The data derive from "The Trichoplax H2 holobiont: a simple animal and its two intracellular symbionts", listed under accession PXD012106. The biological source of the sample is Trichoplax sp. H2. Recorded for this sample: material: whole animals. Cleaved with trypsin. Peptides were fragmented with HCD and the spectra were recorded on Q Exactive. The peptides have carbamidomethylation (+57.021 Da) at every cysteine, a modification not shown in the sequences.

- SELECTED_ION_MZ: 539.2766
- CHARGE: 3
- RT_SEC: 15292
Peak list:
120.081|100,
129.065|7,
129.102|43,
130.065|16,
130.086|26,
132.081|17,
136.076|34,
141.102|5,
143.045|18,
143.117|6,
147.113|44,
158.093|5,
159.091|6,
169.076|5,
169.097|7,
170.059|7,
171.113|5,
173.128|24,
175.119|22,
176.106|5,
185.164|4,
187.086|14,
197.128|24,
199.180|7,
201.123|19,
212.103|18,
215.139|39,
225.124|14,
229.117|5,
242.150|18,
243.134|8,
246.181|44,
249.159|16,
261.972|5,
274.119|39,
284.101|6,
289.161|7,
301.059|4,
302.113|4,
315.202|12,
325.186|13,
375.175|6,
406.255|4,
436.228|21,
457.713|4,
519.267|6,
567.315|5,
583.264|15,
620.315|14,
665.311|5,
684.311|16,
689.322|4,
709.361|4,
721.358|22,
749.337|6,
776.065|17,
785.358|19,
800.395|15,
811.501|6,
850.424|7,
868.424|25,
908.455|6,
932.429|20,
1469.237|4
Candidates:
1. EIIQTVFTTM[Oxidation]FNR, 99%
Modifications: oxidation on M10; Chemical formula: C72H114N18O22S; Error: +0.2 ppm; Matched intensity: 37%; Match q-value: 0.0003; Observed mass: 1614.808 Da
Labelled peaks: 175.119 is y(1) +R | 289.161 is y(2) +N | 436.228 is y(3) +F | 583.264 is y(4) +M[Oxidation] | 684.311 is y(5) +T | 785.358 is y(6) +T | 932.429 is y(7) +F | 243.134 is b(2) +EI | 158.093 is y(1)-NH3 | 519.267 is y(4)-CH4SO | 620.315 is y(5)-CH4SO | 721.358 is y(6)-CH4SO | 868.424 is y(7)-CH4SO | 457.713 is y(7)-H2O++ | 225.124 is b(2)-H2O | 567.315 is b(5)-H2O | 215.139 is a(2) | 120.081 is immonium F